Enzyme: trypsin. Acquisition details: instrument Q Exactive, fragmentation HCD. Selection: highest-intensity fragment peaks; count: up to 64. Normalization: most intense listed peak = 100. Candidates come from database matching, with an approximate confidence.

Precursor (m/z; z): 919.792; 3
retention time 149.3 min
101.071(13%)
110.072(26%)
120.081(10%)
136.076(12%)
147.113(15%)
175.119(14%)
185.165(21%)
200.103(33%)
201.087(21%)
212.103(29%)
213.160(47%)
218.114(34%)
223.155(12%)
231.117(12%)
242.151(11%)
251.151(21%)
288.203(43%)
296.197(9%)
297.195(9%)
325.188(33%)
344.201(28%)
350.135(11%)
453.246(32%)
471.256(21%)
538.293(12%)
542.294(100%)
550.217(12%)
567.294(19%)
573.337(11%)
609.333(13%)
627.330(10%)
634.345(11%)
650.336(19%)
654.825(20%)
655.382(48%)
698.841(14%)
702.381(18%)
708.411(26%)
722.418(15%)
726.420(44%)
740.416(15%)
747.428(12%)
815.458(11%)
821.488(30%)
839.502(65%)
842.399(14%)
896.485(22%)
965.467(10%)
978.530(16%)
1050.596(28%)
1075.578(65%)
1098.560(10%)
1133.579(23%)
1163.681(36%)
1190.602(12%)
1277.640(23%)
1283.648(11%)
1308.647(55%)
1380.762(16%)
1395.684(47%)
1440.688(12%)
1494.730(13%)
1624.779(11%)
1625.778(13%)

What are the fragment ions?
101.071 immonium Q, 110.072 immonium H, 120.081 immonium F, 136.076 immonium Y, 175.119 y1, 223.155 a2, 251.151 b2, 288.203 y2, 538.293 y9++, 550.217 internal-PSYSD, 567.294 b10++, 573.337 y5, 634.345 b5, 650.336 b12-H2O++, 702.381 y6, 747.428 b6, 815.458 y7, 978.530 y8, 1075.578 y9, 1133.579 b10, 1190.602 y10, 1277.640 y11, 1440.688 y12, 1624.779 y14, 1625.778 y14 13C

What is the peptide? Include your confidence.
HLFVHIGQSNPSYSDPYLEAVDIR
Est. probability: 0.99
Other possibilities: nothing close

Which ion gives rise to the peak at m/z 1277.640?
m/z 1277.640 is assigned as y11, that is, the last 11 residues (SDPYLEAVDIR), charge 1+.

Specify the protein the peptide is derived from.
Transcriptional enhancer factor TEF-3 (TEAD4, P48984, Gallus gallus), residues 249 to 272.